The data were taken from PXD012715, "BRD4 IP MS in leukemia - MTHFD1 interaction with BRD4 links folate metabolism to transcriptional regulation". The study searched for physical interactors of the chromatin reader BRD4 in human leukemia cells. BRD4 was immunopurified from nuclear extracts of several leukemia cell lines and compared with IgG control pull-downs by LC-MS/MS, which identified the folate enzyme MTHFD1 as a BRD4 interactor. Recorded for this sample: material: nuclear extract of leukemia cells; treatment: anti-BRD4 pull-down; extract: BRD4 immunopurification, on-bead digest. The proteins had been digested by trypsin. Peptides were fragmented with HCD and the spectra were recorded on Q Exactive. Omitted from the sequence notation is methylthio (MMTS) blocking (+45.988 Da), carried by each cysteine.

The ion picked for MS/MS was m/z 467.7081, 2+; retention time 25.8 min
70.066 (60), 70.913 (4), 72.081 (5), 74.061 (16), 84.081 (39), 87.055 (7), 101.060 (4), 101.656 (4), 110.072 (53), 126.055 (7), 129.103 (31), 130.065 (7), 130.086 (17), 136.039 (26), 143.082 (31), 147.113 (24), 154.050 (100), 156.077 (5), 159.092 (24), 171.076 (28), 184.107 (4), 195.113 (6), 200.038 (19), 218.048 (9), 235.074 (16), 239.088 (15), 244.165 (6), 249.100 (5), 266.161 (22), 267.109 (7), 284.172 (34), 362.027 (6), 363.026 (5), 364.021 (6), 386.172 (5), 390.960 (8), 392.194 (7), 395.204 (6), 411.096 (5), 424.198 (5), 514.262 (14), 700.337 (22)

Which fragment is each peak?
147.113 (y1), 284.172 (y2), 514.262 (y4), 700.337 (y5), 235.074 (b2), 129.103 (y1-H2O), 130.086 (y1-NH3), 266.161 (y2-H2O), 395.204 (y3-H2O), 171.076 (b2-CH4SO), 74.061 (T immonium), 84.081 (K-NH3 immonium), 110.072 (H immonium), 159.092 (W immonium)

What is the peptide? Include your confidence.
SM(ox)WTEHK - 0.99